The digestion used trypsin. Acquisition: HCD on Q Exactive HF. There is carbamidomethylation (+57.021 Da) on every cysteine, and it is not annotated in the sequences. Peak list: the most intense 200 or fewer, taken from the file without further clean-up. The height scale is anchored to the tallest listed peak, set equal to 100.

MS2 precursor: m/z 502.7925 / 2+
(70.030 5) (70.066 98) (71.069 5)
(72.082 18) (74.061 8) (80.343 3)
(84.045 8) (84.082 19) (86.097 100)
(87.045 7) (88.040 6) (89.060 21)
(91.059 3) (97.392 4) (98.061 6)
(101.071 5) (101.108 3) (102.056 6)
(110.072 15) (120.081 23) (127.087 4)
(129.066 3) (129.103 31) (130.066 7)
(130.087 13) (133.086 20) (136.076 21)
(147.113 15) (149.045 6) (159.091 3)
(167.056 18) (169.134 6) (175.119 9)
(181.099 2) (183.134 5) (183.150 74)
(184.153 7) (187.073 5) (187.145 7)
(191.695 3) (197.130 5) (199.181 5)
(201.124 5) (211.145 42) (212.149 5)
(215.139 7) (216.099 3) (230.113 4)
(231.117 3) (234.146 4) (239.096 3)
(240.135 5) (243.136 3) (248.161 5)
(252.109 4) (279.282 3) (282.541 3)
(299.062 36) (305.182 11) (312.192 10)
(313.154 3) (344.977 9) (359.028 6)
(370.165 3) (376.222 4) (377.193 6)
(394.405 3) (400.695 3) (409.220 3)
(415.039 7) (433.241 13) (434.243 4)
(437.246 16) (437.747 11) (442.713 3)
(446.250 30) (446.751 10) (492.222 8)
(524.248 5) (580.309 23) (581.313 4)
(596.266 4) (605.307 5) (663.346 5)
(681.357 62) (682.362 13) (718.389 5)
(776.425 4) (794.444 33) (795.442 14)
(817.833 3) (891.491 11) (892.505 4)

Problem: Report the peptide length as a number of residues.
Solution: The peptide is 10 residues long.

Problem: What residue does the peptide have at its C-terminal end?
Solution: It is lysine (K).

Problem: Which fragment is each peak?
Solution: 70.07: immonium P; 71.07: immonium P isotope; 74.06: immonium T; 84.08: immonium K-NH3; 86.10: immonium L/I; 101.07: internal GA-CO; 101.11: immonium K; 120.08: immonium F; 129.07: internal GA; 129.10: y1-H2O; 130.09: y1-NH3; 147.11: y1; 183.15: a2; 184.15: a2 isotope; 187.15: internal LT-CO; 197.13: internal LT-H2O; 211.15: b2; 212.15: b2 isotope; 215.14: internal LT; 230.11: internal AGT; 248.16: y2; 305.18: y3; 312.19: internal PLT; 376.22: y4; 433.24: y5; 434.24: y5 isotope; 437.25: y9-H2O 2+; 437.75: y9-H2O 2+ isotope; 446.25: y9 2+; 446.75: y9 2+ isotope; 580.31: y6; 581.31: y6 isotope; 663.35: y7-H2O; 681.36: y7; 682.36: y7 isotope; 776.43: y8-H2O; 794.44: y8; 795.44: y8 isotope; 891.49: y9

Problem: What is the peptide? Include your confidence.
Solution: LPLTFGAGTK
P(correct): 95%

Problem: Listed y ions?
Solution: y1, y2, y3, y4, y5, y6, y7, y8 and y9.